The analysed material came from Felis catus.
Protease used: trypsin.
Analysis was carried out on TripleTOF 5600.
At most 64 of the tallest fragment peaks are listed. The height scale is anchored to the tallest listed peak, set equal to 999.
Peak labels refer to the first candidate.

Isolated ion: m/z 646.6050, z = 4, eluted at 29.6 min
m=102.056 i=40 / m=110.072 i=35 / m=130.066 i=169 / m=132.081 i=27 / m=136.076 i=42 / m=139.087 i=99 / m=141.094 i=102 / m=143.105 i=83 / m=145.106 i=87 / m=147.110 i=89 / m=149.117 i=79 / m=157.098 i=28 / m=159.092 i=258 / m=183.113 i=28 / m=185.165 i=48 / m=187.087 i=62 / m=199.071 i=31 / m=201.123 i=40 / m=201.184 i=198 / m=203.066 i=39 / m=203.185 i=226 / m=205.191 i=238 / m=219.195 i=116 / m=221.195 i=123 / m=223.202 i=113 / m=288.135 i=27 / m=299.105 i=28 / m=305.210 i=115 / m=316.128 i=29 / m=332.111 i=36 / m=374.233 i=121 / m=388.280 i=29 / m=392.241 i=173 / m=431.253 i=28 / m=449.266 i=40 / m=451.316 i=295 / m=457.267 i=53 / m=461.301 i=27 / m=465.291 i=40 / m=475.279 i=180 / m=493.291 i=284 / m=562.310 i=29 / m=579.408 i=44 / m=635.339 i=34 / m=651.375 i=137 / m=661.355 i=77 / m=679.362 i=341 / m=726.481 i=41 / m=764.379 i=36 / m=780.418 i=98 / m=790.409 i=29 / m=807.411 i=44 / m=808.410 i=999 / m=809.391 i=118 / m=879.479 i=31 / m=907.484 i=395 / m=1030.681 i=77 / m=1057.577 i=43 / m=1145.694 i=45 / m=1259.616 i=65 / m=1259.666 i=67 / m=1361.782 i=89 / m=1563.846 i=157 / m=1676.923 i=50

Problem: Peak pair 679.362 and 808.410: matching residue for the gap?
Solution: A difference of 129.048 is observed; it matches glutamate (E), residue mass 129.043.

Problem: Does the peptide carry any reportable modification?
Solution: Yes; an iTRAQ 8-plex tag on the N-terminus, an iTRAQ 8-plex tag on K13 and an iTRAQ 8-plex tag on K14.

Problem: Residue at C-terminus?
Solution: K, that is, lysine.

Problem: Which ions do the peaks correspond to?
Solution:
y1 451.316
y3 1030.681
y6 1361.782
y8 1563.846
y9 1676.923
b1 392.241
b2 493.291
b3 679.362
b4 808.410
b5 907.484
b2-18 475.279
b3-18 661.355
a2 465.291
a3 651.375
a4 780.418
a5 879.479
IS-18 internal 183.113
IS internal 201.123
SD internal 203.066
TW internal 288.135
WE internal 316.128
immonium E 102.056
immonium W 159.092
tag ion 305.210

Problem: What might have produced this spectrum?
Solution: [iTRAQ8plex]-STWEVISDSEDFK[iTRAQ8plex]K[iTRAQ8plex] - 99%

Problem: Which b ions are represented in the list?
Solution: b1, b2, b3, b4 and b5.